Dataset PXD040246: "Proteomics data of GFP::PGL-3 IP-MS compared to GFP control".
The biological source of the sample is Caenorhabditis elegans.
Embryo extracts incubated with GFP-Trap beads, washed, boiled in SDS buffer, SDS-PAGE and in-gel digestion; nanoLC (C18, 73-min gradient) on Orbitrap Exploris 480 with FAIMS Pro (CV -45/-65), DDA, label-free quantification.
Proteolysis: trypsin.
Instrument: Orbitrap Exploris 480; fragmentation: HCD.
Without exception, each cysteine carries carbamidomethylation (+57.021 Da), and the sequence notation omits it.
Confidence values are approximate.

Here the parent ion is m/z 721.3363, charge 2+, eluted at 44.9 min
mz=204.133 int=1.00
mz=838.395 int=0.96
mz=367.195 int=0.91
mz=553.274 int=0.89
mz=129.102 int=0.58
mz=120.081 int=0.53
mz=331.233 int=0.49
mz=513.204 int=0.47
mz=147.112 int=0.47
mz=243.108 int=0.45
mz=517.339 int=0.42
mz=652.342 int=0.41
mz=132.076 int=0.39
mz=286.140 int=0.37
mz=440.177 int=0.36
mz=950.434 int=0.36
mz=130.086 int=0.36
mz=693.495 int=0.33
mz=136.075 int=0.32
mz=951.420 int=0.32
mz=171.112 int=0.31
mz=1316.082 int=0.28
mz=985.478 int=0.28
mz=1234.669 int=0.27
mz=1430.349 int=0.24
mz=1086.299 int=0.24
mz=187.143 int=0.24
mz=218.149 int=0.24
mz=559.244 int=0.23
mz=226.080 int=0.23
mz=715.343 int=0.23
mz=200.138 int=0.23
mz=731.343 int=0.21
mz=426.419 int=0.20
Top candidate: LGDGNFGEVWYGK
Reliability: 90%
Modifications: none
Mass error: -6.5 ppm
Explained intensity: 49%
From protein: Tyrosine protein-kinase src-1 (src-1, G5EE56)
Location: 268-280
Organism: Caenorhabditis elegans
Measured neutral mass: 1440.658 Da
Residues the ladder does not order: L1-G2, G4-N5, F6-E8
Fragment annotation:
- 120.081: immonium F
- 129.102: y1-H2O
- 130.086: y1-NH3
- 136.075: immonium Y
- 147.112: y1
- 171.112: b2
- 204.133: y2
- 286.140: b3
- 367.195: y3
- 440.177: b5-NH3
- 553.274: y4
- 652.342: y5
- 985.478: y8